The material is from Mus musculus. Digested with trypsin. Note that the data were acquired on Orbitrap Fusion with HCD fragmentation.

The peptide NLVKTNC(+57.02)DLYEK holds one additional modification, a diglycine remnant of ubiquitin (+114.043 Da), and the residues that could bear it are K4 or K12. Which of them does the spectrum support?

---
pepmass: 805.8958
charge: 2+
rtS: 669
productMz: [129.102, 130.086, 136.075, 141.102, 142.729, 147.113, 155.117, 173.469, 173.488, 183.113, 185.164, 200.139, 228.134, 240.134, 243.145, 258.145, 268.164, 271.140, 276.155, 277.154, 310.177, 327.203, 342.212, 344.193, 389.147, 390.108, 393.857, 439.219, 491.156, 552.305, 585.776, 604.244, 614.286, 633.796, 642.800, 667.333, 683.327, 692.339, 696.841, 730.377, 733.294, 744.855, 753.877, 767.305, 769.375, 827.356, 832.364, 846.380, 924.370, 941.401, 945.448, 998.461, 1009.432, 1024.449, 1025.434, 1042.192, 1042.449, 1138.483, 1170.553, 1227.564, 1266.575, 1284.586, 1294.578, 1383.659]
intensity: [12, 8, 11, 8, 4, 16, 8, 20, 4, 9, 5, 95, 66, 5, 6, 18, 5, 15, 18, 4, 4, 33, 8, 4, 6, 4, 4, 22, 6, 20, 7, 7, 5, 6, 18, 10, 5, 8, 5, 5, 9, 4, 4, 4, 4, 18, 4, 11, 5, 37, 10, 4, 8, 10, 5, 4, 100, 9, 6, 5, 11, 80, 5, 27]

y3 at 439.219, y4 at 552.305 and y8 at 1042.449 can be explained by K4 but not by K12. The answer is K4, corresponding to NLVK(+114.04)TNC(+57.02)DLYEK.

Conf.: very strong
Annotated peaks:
129.102,y1-H2O
130.086,y1-NH3
136.075,immonium Y
147.113,y1
200.139,a2
228.134,b2
258.145,y2-H2O
276.155,y2
277.154,LY internal
310.177,b3-NH3
327.203,b3
342.212,VK(+114.04) internal
344.193,K(+114.04)T internal
389.147,C(+57.02)DL internal
390.108,NC(+57.02)D internal
439.219,y3
491.156,TNC(+57.02)D internal
552.305,y4
633.796,y9-H2O^2+
642.800,y9^2+
667.333,y5
683.327,y10-H2O^2+
692.339,y10^2+
827.356,y6
924.370,y7-NH3
941.401,y7
1024.449,y8-H2O
1025.434,y8-NH3
1042.449,y8
1266.575,y9-H2O
1284.586,y9
1383.659,y10